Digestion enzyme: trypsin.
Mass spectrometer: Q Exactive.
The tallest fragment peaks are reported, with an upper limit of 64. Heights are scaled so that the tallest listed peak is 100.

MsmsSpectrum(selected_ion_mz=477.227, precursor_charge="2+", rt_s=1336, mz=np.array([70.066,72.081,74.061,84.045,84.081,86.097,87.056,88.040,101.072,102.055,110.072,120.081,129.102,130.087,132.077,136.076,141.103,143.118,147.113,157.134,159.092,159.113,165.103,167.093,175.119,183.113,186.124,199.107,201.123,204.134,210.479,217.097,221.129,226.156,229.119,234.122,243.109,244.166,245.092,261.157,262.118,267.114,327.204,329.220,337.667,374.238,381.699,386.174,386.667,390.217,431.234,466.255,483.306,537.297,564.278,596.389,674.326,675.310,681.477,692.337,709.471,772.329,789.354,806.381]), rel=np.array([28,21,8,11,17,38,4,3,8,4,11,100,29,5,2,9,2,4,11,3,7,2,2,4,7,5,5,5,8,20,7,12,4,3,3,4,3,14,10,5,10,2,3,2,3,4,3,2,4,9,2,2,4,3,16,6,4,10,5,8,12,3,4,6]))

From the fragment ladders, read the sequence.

The uncharged mass of the precursor at m/z 477.227 (2+) is 952.439 Da.

y series, read from the C-terminus, starting from water plus a proton (19.018):
y1 147.113: +128.095 = K
y2 204.134: +57.021 = G
y3 390.217: +186.083 = W
y5 564.278: +174.061 = perhaps S + S
y6 692.337: +128.059 = Q
y7 806.381: +114.044 = N
Final y -> MH+: 147.07 = F

What the steps support is FNQ{174.061}WGK; they leave the rest open.

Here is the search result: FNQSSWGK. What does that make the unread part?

174.061 = SS (calculated 174.064)
Calculated mass 952.440 Da; observed 952.439 Da.

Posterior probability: 0.99
Labelled peaks:
84.05 → imm. Q-NH3
84.08 → imm. K-NH3
87.06 → imm. N
101.07 → imm. Q
120.08 → imm. F
129.10 → y1-H2O
130.09 → y1-NH3
147.11 → y1
159.09 → imm. W
186.12 → y2-H2O
204.13 → y2
234.12 → a2
245.09 → b2-NH3
262.12 → b2
337.67 → y6-H2O^2+
390.22 → y3
564.28 → y5
674.33 → y6-H2O
675.31 → y6-NH3
692.34 → y6
789.35 → y7-NH3
806.38 → y7